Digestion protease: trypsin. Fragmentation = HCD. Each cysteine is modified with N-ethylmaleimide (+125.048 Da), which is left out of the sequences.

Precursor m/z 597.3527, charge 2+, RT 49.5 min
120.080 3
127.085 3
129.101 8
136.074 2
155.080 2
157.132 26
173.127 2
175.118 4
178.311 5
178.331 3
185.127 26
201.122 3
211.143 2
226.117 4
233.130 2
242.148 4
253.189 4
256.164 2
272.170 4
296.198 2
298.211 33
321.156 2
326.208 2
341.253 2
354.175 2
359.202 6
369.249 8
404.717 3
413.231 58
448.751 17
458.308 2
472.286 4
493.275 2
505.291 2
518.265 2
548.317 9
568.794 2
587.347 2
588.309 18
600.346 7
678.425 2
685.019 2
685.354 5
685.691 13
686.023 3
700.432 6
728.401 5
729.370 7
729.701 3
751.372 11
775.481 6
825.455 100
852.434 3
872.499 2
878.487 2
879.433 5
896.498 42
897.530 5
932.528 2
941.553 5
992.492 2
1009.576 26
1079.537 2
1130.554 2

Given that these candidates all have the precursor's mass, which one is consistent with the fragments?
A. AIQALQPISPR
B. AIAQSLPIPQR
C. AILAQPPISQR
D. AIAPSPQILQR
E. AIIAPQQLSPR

It's E: AIIAPQQLSPR. Matched b and y ions by option: 7 for A, 5 for B, 11 for C, 5 for D and 15 for E.

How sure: almost certain
Peaks accounted for: y1 at 175.118, y2 at 272.170, y3 at 359.202, y4 at 472.286, y5 at 600.346, y6 at 728.401, y7 at 825.455, y7^2 at 413.231, y8 at 896.498, y8^2 at 448.751, y9 at 1009.576, y9^2 at 505.291, b2 at 185.127, b3 at 298.211, b4 at 369.249, y7-NH3^2 at 404.717, y8-H2O at 878.487, a2 at 157.132, a4 at 341.253, int(LS-CO) at 173.127, int(LS) at 201.122, int(PQ) at 226.117, int(QL) at 242.148, int(PQQ) at 354.175